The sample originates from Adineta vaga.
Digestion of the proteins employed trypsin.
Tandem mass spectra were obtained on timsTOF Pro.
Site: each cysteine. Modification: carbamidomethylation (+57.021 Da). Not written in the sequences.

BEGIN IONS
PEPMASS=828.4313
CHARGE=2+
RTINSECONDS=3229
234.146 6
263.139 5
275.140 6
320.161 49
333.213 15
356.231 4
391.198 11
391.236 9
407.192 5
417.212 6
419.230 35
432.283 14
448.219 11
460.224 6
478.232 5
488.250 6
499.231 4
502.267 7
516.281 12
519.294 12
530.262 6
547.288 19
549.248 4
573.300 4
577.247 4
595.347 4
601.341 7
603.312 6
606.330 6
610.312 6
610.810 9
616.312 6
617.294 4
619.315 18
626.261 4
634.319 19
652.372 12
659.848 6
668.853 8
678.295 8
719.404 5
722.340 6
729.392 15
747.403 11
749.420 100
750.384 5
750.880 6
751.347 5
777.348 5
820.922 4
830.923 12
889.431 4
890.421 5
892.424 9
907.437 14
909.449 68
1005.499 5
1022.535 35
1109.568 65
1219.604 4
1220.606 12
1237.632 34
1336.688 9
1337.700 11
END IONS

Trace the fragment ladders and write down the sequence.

Taking the precursor at m/z 828.4313 with its charge of 2+, we get a neutral mass of 1654.848 Da.

y ions in order from the C-terminus, measured from water plus a proton (19.018):
y2 234.146: +215.128 = a gap (could be K + S, in either order)
y3 333.213: +99.067 = V
y4 432.283: +99.070 = V
y5 595.347: +163.064 = Y
y6 652.372: +57.025 = G
y7 749.420: +97.048 = P
y8 909.449: +160.029 = C(+57.02)
y9 1022.535: +113.086 = L/I
y10 1109.568: +87.033 = S
y11 1237.632: +128.064 = Q
y12 1336.688: +99.056 = V
The last y ion falls 319.17 short of MH+, which corresponds to a gap (could be R + Y, in either order)

b series, N-terminal residue first, counted from a proton (1.007):
b(n) 320.161: +319.154 = a gap (could be R + Y, in either order)
b(n) 419.230: +99.069 = V
b(n) 547.288: +128.058 = Q
b(n) 634.319: +87.031 = S
b(n) 747.403: +113.084 = L/I
b(n) 907.437: +160.034 = C(+57.02)

Sequence with mass gaps: <gap 319.154>VQSLCPGYVV<gap 215.128>. Mass does not tell L from I, so L stands for either.

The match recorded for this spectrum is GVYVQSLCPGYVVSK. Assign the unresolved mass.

319.154 Da is GVY, whose residues add up to 319.153.
215.128 Da is SK, whose residues add up to 215.127.
Whole peptide: calculated 1654.839 Da, measured 1654.848.

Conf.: 99%
Peak assignments: y2 (234.146), y3 (333.213), y4 (432.283), y5 (595.347), y6 (652.372), y7 (749.420), y8 (909.449), y9 (1022.535), y10 (1109.568), y11 (1237.632), y11(2+) (619.315), y12 (1336.688), y12(2+) (668.853), y13(2+) (750.384), b3 (320.161), b4 (419.230), b5 (547.288), b6 (634.319), b7 (747.403), b8 (907.437), y8-17 (892.424), y9-17 (1005.499), y11-18 (1219.604), y11-17 (1220.606), y11-18(2+) (610.312), y11-17(2+) (610.810), y12-18(2+) (659.848), b5-17 (530.262), b6-18 (616.312), b6-17 (617.294), b7-18 (729.392), b8-18 (889.431), a4 (391.236), a5 (519.294), a7 (719.404), int(VY) (263.139), int(YVQ) (391.198), int(PGYV) (417.212), int(YVQS) (478.232), int(PGYVV) (516.281), int(PGYVVS) (603.312), y13(2+) 13C (750.880), y12 13C (1337.700)